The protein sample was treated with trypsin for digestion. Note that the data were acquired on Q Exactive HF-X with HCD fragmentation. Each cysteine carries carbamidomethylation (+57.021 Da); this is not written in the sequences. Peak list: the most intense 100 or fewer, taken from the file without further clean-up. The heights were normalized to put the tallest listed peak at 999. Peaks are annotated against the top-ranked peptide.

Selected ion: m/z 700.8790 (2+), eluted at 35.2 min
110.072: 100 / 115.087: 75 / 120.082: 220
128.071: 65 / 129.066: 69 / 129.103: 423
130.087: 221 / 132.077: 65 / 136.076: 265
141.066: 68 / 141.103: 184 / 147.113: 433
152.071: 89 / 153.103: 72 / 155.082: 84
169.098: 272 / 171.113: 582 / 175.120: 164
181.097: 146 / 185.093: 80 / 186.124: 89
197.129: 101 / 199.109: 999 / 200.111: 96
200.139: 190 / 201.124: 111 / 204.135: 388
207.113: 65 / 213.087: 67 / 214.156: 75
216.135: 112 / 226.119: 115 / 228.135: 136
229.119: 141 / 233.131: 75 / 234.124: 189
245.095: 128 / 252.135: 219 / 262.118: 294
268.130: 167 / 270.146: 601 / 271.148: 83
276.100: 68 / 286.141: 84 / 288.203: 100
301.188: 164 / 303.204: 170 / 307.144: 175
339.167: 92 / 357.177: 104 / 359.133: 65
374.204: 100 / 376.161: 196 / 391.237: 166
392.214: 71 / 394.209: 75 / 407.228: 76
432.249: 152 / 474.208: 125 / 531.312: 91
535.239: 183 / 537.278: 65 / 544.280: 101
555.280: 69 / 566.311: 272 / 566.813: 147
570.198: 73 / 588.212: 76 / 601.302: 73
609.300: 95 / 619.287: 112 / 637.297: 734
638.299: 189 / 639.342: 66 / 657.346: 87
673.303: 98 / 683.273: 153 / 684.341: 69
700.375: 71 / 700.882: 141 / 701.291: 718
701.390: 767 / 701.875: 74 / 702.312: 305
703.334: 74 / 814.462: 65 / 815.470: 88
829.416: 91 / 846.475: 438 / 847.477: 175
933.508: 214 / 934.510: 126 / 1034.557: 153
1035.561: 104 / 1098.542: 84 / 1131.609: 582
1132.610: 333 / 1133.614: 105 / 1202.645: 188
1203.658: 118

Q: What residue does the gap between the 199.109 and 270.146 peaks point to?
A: The gap is 71.037, which matches alanine (A), residue mass 71.037.

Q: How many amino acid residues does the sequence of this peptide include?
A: A total of 14 residues.

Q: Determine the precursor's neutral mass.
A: 1399.743 Da, i.e. (m/z − 1.00728) × 2.

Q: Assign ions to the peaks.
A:
199.109	b(2)
270.146	b(3)
171.113	a(2)
1131.609	y(11)
846.475	y(8)
147.113	y(1)
129.103	y(1)-H2O
204.135	y(2)
1132.610	y(11) iso1
566.311	y(11)++
169.098	int(PA)
130.087	y(1)-NH3
120.082	imm F
252.135	b(3)-H2O
933.508	y(9)
1202.645	y(12)
141.103	int(PA-CO)
847.477	y(8) iso1
303.204	y(3)
268.130	int(PTS-H2O)
1034.557	y(10)
432.249	y(4)
566.813	y(11)++ iso1
181.097	b(2)-H2O
229.119	int(VE)
700.882	precursor++
934.510	y(9) iso1
1203.658	y(12) iso1
201.124	int(VE-CO)
1133.614	y(11) iso2
1035.561	y(10) iso1
357.177	int(APTS)
544.280	int(PAFVE)
200.111	b(2) iso1
531.312	y(5)
186.124	y(2)-H2O
286.141	int(PTS)
1098.542	b(11)
271.148	b(3) iso1
185.093	int(SP)
601.302	int(PTSPAF)
555.280	b(6)

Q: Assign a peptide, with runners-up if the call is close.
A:
1. TPAPTSPAFVEVGK: 99%

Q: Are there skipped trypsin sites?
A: None present.

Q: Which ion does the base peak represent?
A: The annotation at m/z 199.109 is b(2), which stands for the first 2 residues (TP), charge 1+.

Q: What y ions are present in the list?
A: y1, y2, y3, y4, y5, y8, y9, y10, y11 and y12.

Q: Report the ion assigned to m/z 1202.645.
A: The ion observed at m/z 1202.645 is y(12). It represents the last 12 residues (APTSPAFVEVGK), charge 1+.